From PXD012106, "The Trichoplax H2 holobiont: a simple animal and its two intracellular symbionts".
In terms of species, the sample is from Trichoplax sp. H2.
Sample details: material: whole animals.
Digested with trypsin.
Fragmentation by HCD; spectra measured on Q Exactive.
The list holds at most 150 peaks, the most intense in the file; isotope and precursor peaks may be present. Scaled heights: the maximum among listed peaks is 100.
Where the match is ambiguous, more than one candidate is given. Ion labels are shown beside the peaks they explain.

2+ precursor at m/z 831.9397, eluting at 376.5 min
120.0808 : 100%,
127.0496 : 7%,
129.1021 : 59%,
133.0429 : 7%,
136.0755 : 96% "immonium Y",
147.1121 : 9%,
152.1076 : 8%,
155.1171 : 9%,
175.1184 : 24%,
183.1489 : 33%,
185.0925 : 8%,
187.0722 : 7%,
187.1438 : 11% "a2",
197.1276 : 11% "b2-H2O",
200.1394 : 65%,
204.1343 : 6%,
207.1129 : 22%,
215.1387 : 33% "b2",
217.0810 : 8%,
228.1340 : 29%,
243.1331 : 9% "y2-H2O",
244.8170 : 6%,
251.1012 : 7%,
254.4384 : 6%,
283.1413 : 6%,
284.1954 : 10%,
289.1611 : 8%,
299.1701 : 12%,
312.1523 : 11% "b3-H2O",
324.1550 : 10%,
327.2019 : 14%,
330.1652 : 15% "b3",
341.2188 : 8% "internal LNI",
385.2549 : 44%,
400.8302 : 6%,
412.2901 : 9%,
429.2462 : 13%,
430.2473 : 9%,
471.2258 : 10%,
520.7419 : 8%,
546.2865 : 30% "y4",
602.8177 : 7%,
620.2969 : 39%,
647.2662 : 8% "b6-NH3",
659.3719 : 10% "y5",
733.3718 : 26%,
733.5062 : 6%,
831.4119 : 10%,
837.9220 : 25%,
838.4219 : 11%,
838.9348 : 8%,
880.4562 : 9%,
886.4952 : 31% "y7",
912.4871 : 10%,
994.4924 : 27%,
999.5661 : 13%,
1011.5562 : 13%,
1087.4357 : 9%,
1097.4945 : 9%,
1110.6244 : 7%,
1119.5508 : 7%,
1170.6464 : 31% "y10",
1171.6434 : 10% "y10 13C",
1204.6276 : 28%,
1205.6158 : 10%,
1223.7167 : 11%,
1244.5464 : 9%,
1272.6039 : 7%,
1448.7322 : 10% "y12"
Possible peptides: {"LTDYGNLNILREEL": 0.99}
Molecular formula: C73H119N19O25
Monoisotopic mass: 1661.8625 Da
Mass error: +1.4 ppm
Share of listed intensity explained: 27%
Bond coverage: 6 of 13
From protein: Reticulocalbin-3 (TRIADDRAFT_37183, B3RNM3)
Precursor neutral mass: 1661.865 Da
Order taken from the database: L1-T2, G5-L7, N8-I9, R11-L14
Probably co-isolated: NIAESESSPPEFPINFLTTENR (3+, m/z 831.40): 175.1184 (y1); 228.1340 (b2); 289.1611 (y2); 299.1701 (b3); 620.2969 (y5); 994.4924 (y8); 1204.6276 (y10)